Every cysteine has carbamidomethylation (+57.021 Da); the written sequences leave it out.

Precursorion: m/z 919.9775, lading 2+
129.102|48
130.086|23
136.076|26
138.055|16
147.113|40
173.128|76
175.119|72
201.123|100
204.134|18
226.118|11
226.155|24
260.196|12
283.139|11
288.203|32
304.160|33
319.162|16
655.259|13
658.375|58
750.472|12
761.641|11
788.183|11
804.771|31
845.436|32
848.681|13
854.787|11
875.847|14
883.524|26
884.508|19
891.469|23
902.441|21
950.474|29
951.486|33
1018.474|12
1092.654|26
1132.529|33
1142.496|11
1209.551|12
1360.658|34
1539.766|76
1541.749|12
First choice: TVVPDSNENPKPAETLK (prob. 90%)
Modified residues: none
Precursor error: -0.9 ppm
Matched intensity: 41%
Backbone bonds with an ion: 6 of 16
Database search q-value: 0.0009
Neutral mass: 1837.940 Da
Matched peaks:
129.102  y1-H2O
130.086  y1-NH3
147.113  y1
173.128  a2
201.123  b2
260.196  y2
658.375  y6
883.524  y8
1539.766  y14

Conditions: organism=Schistosoma mansoni. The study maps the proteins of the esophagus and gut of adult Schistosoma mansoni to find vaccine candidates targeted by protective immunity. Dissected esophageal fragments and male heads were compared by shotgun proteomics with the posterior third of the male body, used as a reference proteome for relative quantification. The sample: material: male head; time: adult, 45 days after mouse infection; sex: male. The digesting enzyme was trypsin.